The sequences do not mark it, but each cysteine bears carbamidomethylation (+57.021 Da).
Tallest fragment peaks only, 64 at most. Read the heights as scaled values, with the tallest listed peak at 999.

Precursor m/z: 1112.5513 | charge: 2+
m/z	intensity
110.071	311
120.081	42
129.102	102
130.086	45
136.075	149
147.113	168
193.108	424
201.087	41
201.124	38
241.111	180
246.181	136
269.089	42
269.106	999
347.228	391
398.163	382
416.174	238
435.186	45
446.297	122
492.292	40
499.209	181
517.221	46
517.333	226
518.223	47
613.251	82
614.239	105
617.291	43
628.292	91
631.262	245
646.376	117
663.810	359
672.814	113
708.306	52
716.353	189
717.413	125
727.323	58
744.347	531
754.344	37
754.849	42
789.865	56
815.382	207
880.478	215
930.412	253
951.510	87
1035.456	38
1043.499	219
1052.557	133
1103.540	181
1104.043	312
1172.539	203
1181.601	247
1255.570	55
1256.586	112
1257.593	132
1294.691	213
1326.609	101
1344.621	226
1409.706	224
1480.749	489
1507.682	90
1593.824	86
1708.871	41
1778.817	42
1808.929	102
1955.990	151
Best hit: HMFTNLADIETAYAEAVTVK (very high, 99%)
Elemental formula: C99H154N24O32S | Intensity explained: 91% | Bonds covered: 18 of 19 | Neutral mass: 2223.088 Da | Residues whose order the peaks leave open: H1-M2
Assigned peaks: 147.113 [y1]; 246.181 [y2]; 347.228 [y3]; 446.297 [y4]; 517.333 [y5]; 646.376 [y6]; 717.413 [y7]; 880.478 [y8]; 951.510 [y9]; 1052.557 [y10]; 1181.601 [y11]; 1294.691 [y12]; 1409.706 [y13]; 1480.749 [y14]; 1593.824 [y15]; 1808.929 [y17]; 1955.990 [y18]; 269.106 [b2]; 416.174 [b3]; 517.221 [b4]; 631.262 [b5]; 744.347 [b6]; 815.382 [b7]; 930.412 [b8]; 1043.499 [b9]; 1172.539 [b10]; 1344.621 [b12]; 672.814 [b12^2+]; 1507.682 [b13]; 754.344 [b13^2+]; 789.865 [b14^2+]; 129.102 [y1-18]; 130.086 [y1-17]; 398.163 [b3-18]; 499.209 [b4-18]; 613.251 [b5-18]; 614.239 [b5-17]; 727.323 [b6-17]; 1255.570 [b11-18]; 628.292 [b11-18^2+]; 1326.609 [b12-18]; 663.810 [b12-18^2+]; 241.111 [a2]; 716.353 [a6]; 1103.540 [parent-18^2+]; 1104.043 [parent-17^2+]; 201.087 [internal-AE]; 201.124 [internal-VT]; 435.186 [internal-AYAE]; 110.071 [H immonium]; 120.081 [F immonium]; 136.075 [Y immonium]; 754.849 [b13^2+ isotope]

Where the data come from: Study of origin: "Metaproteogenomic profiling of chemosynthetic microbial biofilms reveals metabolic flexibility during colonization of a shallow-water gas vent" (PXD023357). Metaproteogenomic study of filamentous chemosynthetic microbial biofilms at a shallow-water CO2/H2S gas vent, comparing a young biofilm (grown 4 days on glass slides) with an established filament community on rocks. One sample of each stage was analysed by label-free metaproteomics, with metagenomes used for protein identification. Experimental condition: organism: microbial mat metagenome (Epsilon- and Gammaproteobacteria); material: filamentous microbial biofilm; setting: shallow-water marine gas vent, about 3 m depth; extract: total protein, Laemmli buffer and urea, in-gel trypsin digest; method: label-free nanoLC-MS/MS, C18, Q Exactive HF, data-dependent acquisition. The protein sample was treated with trypsin for digestion.